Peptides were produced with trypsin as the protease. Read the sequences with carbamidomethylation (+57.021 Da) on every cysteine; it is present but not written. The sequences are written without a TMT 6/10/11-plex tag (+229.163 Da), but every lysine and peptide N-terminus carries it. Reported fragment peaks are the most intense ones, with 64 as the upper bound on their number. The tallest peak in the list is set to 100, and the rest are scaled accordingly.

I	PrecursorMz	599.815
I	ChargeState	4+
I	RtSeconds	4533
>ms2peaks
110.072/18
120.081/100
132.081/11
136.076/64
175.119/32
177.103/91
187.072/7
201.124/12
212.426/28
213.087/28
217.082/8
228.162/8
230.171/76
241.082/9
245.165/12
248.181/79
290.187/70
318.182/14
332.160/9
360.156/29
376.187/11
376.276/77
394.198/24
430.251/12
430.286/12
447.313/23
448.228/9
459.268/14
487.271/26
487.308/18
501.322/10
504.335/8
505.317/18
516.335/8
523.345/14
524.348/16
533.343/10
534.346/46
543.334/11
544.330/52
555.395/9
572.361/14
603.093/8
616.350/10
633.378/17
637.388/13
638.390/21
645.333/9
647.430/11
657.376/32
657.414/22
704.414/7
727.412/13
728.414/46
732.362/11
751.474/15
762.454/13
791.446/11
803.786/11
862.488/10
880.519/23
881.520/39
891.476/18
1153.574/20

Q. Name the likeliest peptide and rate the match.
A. LSNLQEDASEFAASAQEK
ID confidence: 99%
Close rivals: none

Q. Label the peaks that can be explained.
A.
120.081	immonium F
230.171	cleaved tag
376.276	y1
430.286	b2
487.308	y2-H2O
505.317	y2
516.335	a3
544.330	b3
616.350	y3-NH3
633.378	y3
657.414	b4
704.414	y4
791.446	y5
862.488	y6
Probably mixed in: AEINAYFDISAK/3 at m/z 600.67, with b2 430.251, y2 447.313, y3 534.346, b3 543.334, y4 647.430, b4 657.376, b5 728.414, y5 762.454, b6 891.476, b8 1153.574